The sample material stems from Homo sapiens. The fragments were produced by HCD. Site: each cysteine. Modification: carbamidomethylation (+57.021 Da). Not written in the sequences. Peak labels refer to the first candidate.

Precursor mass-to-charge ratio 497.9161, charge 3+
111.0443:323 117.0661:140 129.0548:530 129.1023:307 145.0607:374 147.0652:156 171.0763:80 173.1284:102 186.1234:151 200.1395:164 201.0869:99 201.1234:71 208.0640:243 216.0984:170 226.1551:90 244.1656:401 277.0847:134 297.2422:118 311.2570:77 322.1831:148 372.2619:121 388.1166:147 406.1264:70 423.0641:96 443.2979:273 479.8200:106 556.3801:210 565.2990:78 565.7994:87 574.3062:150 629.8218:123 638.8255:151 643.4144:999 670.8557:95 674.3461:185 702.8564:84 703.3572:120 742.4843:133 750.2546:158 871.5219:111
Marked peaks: 244.1656 is y2 | 372.2619 is y3 | 443.2979 is y4 | 556.3801 is y5 | 643.4144 is y6 | 742.4843 is y7 | 871.5219 is y8 | 574.3062 is y10^2 | 638.8255 is y11^2 | 674.3461 is y12^2 | 702.8564 is y13^2 | 145.0607 is b2 | 216.0984 is b3 | 750.2546 is b7 | 129.1023 is y1-H2O | 226.1551 is y2-H2O | 565.2990 is y10-H2O^2 | 629.8218 is y11-H2O^2 | 670.8557 is y13-CH4SO^2 | 117.0661 is a2 | 173.1284 is int(SL-CO) | 200.1395 is int(AK) | 201.0869 is int(AE) | 201.1234 is int(SL) | 277.0847 is int(EM(ox)) | 388.1166 is int(EEM(ox)-H2O) | 406.1264 is int(EEM(ox)) | 565.7994 is y10-H2O^2 M+1 | 703.3572 is y13^2 M+1
Possible sequences:
1) SGAEEM(ox)EVSLAKPK (0.99)
Monoisotopic mass: 1490.7287 Da; Precursor mass error: -1.5 ppm; Bond coverage: 11 of 13; Precursor neutral mass: 1490.726 Da; Order not fixed by the main ion series: E5-M6, P13-K14